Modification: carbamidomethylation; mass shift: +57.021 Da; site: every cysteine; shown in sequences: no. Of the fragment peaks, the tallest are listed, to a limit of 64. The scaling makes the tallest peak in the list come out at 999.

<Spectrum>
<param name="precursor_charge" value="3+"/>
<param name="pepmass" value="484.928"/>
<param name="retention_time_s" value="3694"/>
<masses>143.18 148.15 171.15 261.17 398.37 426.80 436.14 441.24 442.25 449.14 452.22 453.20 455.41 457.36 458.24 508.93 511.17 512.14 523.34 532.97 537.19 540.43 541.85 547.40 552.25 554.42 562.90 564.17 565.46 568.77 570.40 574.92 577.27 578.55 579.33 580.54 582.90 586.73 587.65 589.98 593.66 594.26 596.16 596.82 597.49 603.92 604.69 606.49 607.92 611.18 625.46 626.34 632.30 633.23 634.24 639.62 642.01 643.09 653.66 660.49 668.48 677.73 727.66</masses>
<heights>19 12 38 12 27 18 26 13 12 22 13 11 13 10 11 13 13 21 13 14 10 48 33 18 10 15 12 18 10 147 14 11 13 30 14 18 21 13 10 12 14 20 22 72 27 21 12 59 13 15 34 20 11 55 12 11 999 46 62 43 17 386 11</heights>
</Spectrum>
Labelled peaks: b2+ 171.15, b10++ 540.43, y9++ 541.85, b11++ 596.82, y10++ 606.49, y11++ 642.01, y12++ 677.73
Suggested sequence: VAAEKLNSEHLLE (99%)
Modified residues: none
Formula: C63H105N17O22
Monoisotopic mass: 1451.7620 Da
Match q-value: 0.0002
Protein's organism: Schizosaccharomyces pombe
Measured neutral mass: 1451.762 Da
Residues whose order the peaks leave open: K5-H10, L12-E13

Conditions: Organism: Schizosaccharomyces pombe OY26. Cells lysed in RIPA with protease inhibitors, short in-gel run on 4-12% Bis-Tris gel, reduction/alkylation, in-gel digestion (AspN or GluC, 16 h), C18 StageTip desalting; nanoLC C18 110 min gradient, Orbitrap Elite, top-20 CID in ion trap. Sample details: strain: oy26; material: whole cell lysate; extract: in-gel digest with GluC. The proteins had been digested by Glu-C. Note that the data were acquired on LTQ Orbitrap Elite with CID fragmentation. Fragment tolerance: 0.5 m/z.